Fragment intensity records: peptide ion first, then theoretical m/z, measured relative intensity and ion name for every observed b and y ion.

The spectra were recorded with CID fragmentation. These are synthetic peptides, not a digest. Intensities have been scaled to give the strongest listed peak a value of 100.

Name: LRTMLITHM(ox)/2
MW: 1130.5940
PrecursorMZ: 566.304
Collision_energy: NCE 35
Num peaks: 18
166.053 6 y1
259.126 3 y4 2+
270.192 5 b2
303.112 35 y2
371.240 2 b3
404.160 52 y3
415.252 1 b7 2+
483.781 87 b8 2+
502.281 11 b4
509.762 2 y8 2+
517.244 15 y4
615.365 23 b5
630.328 16 y5
728.449 100 b6
761.368 2 y6
829.496 79 b7
862.416 10 y7
966.555 32 b8

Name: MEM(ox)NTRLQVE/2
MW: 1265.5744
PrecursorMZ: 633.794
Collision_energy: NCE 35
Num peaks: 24
247.129 20 y2
261.090 6 b2
373.214 2 y6 2+
375.187 4 y3
390.162 3 b6 2+
408.126 5 b3
430.235 5 y7 2+
446.704 2 b7 2+
488.271 12 y4
503.753 9 y8 2+
510.734 72 b8 2+
522.169 7 b4
560.268 100 b9 2+
568.274 6 y9 2+
623.216 4 b5
644.373 12 y5
745.420 7 y6
779.317 30 b6
859.463 16 y7
892.402 24 b7
1006.499 15 y8
1020.460 67 b8
1119.529 6 b9
1135.541 1 y9

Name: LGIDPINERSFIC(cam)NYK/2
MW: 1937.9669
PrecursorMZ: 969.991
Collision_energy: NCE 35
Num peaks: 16
399.224 1 b4
584.250 4 y4
697.334 2 y5
770.882 100 y12 2+
815.406 1 b14 2+
828.396 3 y13 2+
844.402 1 y6
896.938 2 b15 2+
913.449 1 y15 2+
931.434 1 y7
1087.535 2 y8
1242.648 2 b11
1330.621 2 y10
1355.732 4 b12
1540.758 2 y12
1629.805 1 b14

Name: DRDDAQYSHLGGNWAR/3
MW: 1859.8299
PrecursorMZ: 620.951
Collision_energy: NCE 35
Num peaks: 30
251.598 3 b4 2+
387.162 4 b3
432.235 3 y3
455.736 15 y8 2+
476.194 2 b8 2+
499.252 6 y9 2+
502.189 12 b4
544.723 56 b9 2+
546.278 4 y4
573.226 4 b5
580.783 4 y10 2+
601.265 25 b10 2+
603.300 15 y5
629.776 2 b11 2+
644.813 1 y11 2+
658.287 2 b12 2+
660.321 100 y6
680.331 17 y12 2+
701.285 14 b6
715.308 5 b13 2+
737.845 4 y13 2+
773.405 50 y7
795.358 4 y14 2+
808.348 3 b14 2+
843.866 7 b15 2+
864.348 12 b7
910.464 9 y8
951.380 19 b8
997.496 5 y9
1088.439 3 b9

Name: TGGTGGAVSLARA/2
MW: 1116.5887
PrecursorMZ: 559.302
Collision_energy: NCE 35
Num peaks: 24
159.076 1 b2
216.098 4 b3
246.156 10 y2
317.146 28 b4
344.211 4 y7 2+
372.722 2 y8 2+
374.167 3 b5
430.277 21 y4
431.188 6 b6
451.756 3 y10 2+
480.267 10 y11 2+
502.226 9 b7
508.778 13 y12 2+
514.778 44 b12 2+
517.309 100 y5
601.294 15 b8
616.378 57 y6
687.415 21 y7
688.326 11 b9
744.436 34 y8
801.410 60 b10
872.447 5 b11
902.505 9 y10
959.527 6 y11

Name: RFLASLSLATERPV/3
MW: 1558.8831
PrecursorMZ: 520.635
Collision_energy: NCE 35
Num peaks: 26
215.139 21 y2
301.169 5 y5 2+
336.687 6 y6 2+
344.711 4 b6 2+
371.240 19 y3
388.227 25 b7 2+
393.229 4 y7 2+
417.261 2 b3
436.745 7 y8 2+
444.769 33 b8 2+
480.287 79 b9 2+
488.298 4 b4
493.287 3 y9 2+
500.283 33 y4
530.811 27 b10 2+
575.330 10 b5
595.332 16 b11 2+
601.330 73 y5
672.367 42 y6
673.383 100 b12 2+
688.414 28 b6
721.909 2 b13 2+
775.446 39 b7
785.452 2 y7
888.530 17 b8
959.567 3 b9

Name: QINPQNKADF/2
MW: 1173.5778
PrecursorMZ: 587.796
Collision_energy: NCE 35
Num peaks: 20
242.150 25 b2
281.113 13 y2
352.150 1 y3
356.193 15 b3
410.203 2 y7 2+
412.225 1 b7 2+
447.743 4 b8 2+
467.225 8 y8 2+
480.245 6 y4
505.257 100 b9 2+
523.767 6 y9 2+
581.304 1 b5
594.288 2 y5
695.347 2 b6
819.400 36 y7
823.442 4 b7
894.479 20 b8
933.442 42 y8
1009.506 6 b9
1046.526 2 y9

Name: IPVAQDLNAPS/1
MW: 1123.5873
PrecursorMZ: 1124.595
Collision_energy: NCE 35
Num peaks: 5
624.335 3 b6
737.419 7 b7
851.462 11 b8
922.499 100 b9
1019.552 11 b10

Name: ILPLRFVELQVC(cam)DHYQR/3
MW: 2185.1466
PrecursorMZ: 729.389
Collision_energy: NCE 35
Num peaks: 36
227.175 3 b2
302.154 4 y4 2+
303.178 2 y2
324.228 1 b3
437.312 4 b4
439.682 4 y6 2+
466.241 6 y3
484.800 3 b8 2+
489.217 8 y7 2+
541.342 5 b9 2+
553.246 3 y8 2+
593.413 3 b5
603.300 11 y4
605.371 5 b10 2+
609.788 9 y9 2+
674.309 5 y10 2+
718.327 14 y5
723.843 2 y11 2+
792.434 2 b13 2+
797.378 3 y12 2+
839.550 5 b7
860.964 8 b14 2+
875.428 4 y13 2+
878.357 23 y6
931.970 2 y14 2+
942.495 7 b15 2+
968.593 12 b8
977.426 15 y7
980.497 100 y15 2+
1006.525 9 b16 2+
1037.039 2 y16 2+
1081.677 6 b9
1105.484 4 y8
1209.735 4 b10
1308.804 2 b11
1583.861 1 b13

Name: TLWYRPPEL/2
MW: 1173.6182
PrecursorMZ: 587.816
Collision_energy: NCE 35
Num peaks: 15
215.139 19 b2
261.145 1 y2
358.197 1 y3
401.218 16 b3
455.250 26 y4
457.748 1 b7 2+
480.751 100 y7 2+
522.269 22 b8 2+
537.293 3 y8 2+
564.282 10 b4
611.351 15 y5
720.383 22 b5
774.414 35 y6
960.494 76 y7
1043.531 1 b8

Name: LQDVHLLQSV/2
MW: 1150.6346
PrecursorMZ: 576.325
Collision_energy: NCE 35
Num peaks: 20
205.118 58 y2
242.150 19 b2
297.156 4 b5 2+
333.177 48 y3
357.177 4 b3
410.240 8 b7 2+
446.261 21 y4
456.245 8 b4
474.269 75 b8 2+
517.785 100 b9 2+
519.783 4 y9 2+
559.345 75 y5
593.304 6 b5
696.404 19 y6
706.388 27 b6
795.472 10 y7
819.472 69 b7
910.499 38 y8
947.531 71 b8
1034.563 4 b9

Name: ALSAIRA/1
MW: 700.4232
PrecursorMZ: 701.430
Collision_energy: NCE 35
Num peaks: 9
246.156 2 y2
272.160 4 b3
343.198 19 b4
359.240 3 y3
430.277 2 y4
456.282 8 b5
517.309 3 y5
612.383 29 b6
630.393 100 y6

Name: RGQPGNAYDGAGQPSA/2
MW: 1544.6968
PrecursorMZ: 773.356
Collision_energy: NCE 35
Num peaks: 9
342.188 33 b3
496.263 3 b5
530.257 6 y6
610.306 21 b6
702.305 6 y8
728.832 100 b15 2+
936.406 12 y10
1016.454 30 b10
1204.523 48 y13

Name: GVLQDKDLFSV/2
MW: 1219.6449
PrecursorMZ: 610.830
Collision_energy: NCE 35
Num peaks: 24
205.118 32 y2
270.181 8 b3
321.184 3 b6 2+
352.187 17 y3
354.700 22 y6 2+
398.240 10 b4
412.213 4 y7 2+
435.240 3 b8 2+
465.271 6 y4
476.243 8 y8 2+
508.774 17 b9 2+
513.267 16 b5
532.785 77 y9 2+
552.290 100 b10 2+
580.298 9 y5
582.319 31 y10 2+
641.362 10 b6
708.393 4 y6
756.389 6 b7
823.420 19 y7
869.473 42 b8
951.478 21 y8
1016.541 86 b9
1103.573 5 b10